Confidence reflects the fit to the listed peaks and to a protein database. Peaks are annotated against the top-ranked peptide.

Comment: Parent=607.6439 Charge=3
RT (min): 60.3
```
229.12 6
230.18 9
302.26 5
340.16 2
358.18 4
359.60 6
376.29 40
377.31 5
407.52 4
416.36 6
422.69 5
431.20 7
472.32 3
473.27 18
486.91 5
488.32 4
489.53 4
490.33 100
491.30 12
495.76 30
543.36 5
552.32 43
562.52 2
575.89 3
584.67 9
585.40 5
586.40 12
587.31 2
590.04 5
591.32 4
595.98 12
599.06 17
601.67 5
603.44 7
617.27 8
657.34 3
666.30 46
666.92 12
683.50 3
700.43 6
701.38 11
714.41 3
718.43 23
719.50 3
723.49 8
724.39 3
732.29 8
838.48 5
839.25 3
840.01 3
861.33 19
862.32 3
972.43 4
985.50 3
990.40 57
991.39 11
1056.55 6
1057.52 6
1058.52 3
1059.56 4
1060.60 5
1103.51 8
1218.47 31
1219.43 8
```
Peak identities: 376.29: y1 +K[+229.1629], 490.33: y2 +N, 603.44: y3 +L, 302.26: y3^2, 718.43: y4 +D, 416.36: y5^2 +L, 488.32: b2 +[+229.1629]-EE, 617.27: b3 +E, 732.29: b4 +D, 861.33: b5 +E, 431.20: b5^2, 990.40: b6 +E, 495.76: b6^2, 1103.51: b7 +L, 552.32: b7^2, 1218.47: b8 +D, 666.30: b9^2 +L, 723.49: b10^2 +N, 473.27: y2-NH3, 585.40: y3-H2O, 586.40: y3-NH3, 700.43: y4-H2O, 701.38: y4-NH3, 972.43: b6-H2O, 657.34: b9-H2O^2, 377.31: y1 iso1, 491.30: y2 iso1, 587.31: y3-NH3 iso1, 719.50: y4 iso1, 862.32: b5 iso1, 991.39: b6 iso1, 1219.43: b8 iso1
Matches: {"[+229.1629]-EEEDEELDLNK[+229.1629]": "firm, 99%"}
Mods: a TMT 6/10/11-plex tag on the N-terminus and a TMT 6/10/11-plex tag on K11
Chemical formula: C71[13C]8H127N15[15N]2O31
Monoisotopic mass: 1819.9093 Da
Bonds covered: 9 of 10
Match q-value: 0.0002
Source protein: Wings apart-like protein homolog (WAPL, Q7Z5K2)
Taxon: Homo sapiens

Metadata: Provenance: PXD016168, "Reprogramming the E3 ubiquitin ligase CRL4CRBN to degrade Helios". The sample was obtained from Homo sapiens. Sample conditions: run type: fraction series; strain: Jurkat; material: cells; health: T-cell acute lymphoblastic leukemia cell line; time: 4 hours; tmt channels: vehicle (DMSO) x3, ALV1 1 µM, ALV2 1 µM; fraction: 1. Enzymatic digestion was performed using trypsin. Instrument: Orbitrap Fusion Lumos (fragmentation by CID). Fragment tolerance: 0.5 m/z.